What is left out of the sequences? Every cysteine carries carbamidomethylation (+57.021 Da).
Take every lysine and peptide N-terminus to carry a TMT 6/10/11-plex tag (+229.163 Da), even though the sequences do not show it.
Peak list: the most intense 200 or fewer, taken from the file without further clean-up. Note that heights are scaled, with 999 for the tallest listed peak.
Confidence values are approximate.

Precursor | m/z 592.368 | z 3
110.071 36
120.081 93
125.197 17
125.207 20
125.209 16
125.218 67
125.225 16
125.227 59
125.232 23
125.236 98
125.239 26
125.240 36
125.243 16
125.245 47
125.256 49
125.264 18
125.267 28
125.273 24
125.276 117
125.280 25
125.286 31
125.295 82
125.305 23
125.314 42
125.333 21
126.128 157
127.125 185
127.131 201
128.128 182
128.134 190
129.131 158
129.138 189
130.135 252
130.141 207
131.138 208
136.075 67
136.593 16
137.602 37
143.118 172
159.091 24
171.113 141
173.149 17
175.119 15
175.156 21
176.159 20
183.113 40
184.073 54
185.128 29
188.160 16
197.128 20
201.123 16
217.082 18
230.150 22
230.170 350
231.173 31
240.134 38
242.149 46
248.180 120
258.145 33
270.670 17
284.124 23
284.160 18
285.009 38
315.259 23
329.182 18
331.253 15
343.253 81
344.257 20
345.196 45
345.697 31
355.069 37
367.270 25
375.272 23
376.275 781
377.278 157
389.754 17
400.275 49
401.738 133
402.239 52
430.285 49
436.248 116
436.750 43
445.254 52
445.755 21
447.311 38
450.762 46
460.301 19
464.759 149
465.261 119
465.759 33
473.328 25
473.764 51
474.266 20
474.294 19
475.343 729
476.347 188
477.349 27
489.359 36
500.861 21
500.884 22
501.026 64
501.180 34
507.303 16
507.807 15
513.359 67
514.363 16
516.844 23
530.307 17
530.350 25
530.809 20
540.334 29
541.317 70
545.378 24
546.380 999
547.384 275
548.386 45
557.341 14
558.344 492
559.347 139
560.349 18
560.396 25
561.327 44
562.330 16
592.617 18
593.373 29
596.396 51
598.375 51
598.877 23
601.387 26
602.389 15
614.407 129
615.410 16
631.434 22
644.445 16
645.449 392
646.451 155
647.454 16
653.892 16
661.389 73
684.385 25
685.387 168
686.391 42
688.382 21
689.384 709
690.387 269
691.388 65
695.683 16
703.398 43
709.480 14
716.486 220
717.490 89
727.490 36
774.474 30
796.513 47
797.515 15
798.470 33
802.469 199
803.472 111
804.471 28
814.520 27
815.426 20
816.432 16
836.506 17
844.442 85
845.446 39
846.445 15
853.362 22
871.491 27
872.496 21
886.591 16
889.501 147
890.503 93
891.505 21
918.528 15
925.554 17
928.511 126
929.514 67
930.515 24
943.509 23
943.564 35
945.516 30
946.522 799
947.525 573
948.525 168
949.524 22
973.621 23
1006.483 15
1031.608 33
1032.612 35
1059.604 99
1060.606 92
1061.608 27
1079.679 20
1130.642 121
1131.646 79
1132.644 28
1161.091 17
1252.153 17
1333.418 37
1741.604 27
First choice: LSQMLSGLAVAVK (0.99)
Molecular formula: C74[13C]8H145N17[15N]2O21S
Calculated mass: 1774.0792 Da
Intensity explained: 72%
Protein: RanBP-type and C3HC4-type zinc finger-containing protein 1 (rbck1, A0A8C4YXQ7)
Stretches of unproven order: none
Ions assigned: tag reporter 126.128, tag reporter 127.125, tag reporter 127.131, tag reporter 128.128, tag reporter 128.134, tag reporter 129.131, tag reporter 129.138, tag reporter 130.135, tag reporter 130.141, tag reporter 131.138, int. GL-CO 143.118, int. GL 171.113, int. LS-H2O 183.113, int. LA 185.128, int. LS 201.123, whole tag 230.170, whole tag isotope 231.173, int. LSG-H2O 240.134, int. GLA 242.149, int. LSG 258.145, a1 315.259, int. SGLA 329.182, b1 343.253, b1 isotope 344.257, y1 376.275, y1 isotope 377.278, b2 430.285, y2 475.343, y2 isotope 476.347, y2 2nd isotope 477.349, a3 530.350, b3-H2O 540.334, b3-NH3 541.317, y3 546.380, y3 isotope 547.384, y3 2nd isotope 548.386, b3 558.344, b3 isotope 559.347, b3 2nd isotope 560.349, y4 645.449, y4 isotope 646.451, y4 2nd isotope 647.454, a4 661.389, b4 689.384, b4 isotope 690.387, b4 2nd isotope 691.388, y5 716.486, y5 isotope 717.490, a5 774.474, b5 802.469, b5 isotope 803.472, b5 2nd isotope 804.471, b6-H2O 871.491, b6-H2O isotope 872.496, y7 886.591, b6 889.501, b6 isotope 890.503, b6 2nd isotope 891.505, a7 918.528, b7-H2O 928.511, b7-H2O isotope 929.514, b7-H2O 2nd isotope 930.515, b7 946.522, b7 isotope 947.525, b7 2nd isotope 948.525, b7 3rd isotope 949.524, y8 973.621, a8 1031.608, a8 isotope 1032.612, b8 1059.604, b8 isotope 1060.606, b8 2nd isotope 1061.608, b9 1130.642, b9 isotope 1131.646, b9 2nd isotope 1132.644

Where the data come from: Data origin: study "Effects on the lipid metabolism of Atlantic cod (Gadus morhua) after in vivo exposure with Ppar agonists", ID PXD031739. The sample comes from Gadus morhua. Liver lysed in urea, trypsin digested, TMT 10-plex labelled, high-pH reversed-phase fractionated into 8 fractions, 2-hour nano-LC gradient, Q Exactive HF. Sample conditions: material: liver. Protease: trypsin. Peptide fragmentation: HCD.